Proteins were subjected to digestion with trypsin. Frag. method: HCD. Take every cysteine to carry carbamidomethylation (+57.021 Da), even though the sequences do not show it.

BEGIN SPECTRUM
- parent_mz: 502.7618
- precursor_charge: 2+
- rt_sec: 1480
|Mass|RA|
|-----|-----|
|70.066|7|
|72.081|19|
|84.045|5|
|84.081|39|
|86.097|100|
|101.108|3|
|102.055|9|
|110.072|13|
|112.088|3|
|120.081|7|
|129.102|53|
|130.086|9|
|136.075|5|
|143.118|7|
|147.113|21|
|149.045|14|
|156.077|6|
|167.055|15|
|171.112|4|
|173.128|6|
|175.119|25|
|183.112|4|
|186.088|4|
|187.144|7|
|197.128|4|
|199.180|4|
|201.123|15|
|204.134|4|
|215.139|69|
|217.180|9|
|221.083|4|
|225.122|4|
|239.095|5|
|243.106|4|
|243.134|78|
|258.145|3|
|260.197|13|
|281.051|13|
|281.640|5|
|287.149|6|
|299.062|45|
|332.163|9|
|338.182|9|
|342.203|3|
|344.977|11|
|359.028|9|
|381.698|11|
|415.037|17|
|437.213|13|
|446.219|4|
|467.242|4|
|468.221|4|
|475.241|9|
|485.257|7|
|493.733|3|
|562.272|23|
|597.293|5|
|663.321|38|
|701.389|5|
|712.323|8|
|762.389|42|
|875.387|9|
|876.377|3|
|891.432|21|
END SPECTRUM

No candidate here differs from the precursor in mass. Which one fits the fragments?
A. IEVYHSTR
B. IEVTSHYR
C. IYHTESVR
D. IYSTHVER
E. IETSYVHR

B; IEVTSHYR. Ion types: b and y; matched: 9 for A, 13 for B, 3 for C, 3 for D and 6 for E.

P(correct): 0.99
Annotation:
imm V	72.08
imm E-H2O	84.05
imm L/I	86.10
imm E	102.06
imm H	110.07
imm R-NH3	112.09
imm Y	136.08
int VT-CO	173.13
y(1)	175.12
int VT-H2O	183.11
int VT	201.12
a(2)	215.14
b(2)-H2O	225.12
b(2)	243.13
y(4)²⁺	281.64
y(5)²⁺	332.16
y(2)	338.18
b(3)	342.20
y(6)²⁺	381.70
y(7)-H2O²⁺	437.21
y(7)²⁺	446.22
y(3)	475.24
y(4)	562.27
y(5)	663.32
y(6)	762.39
y(7)	891.43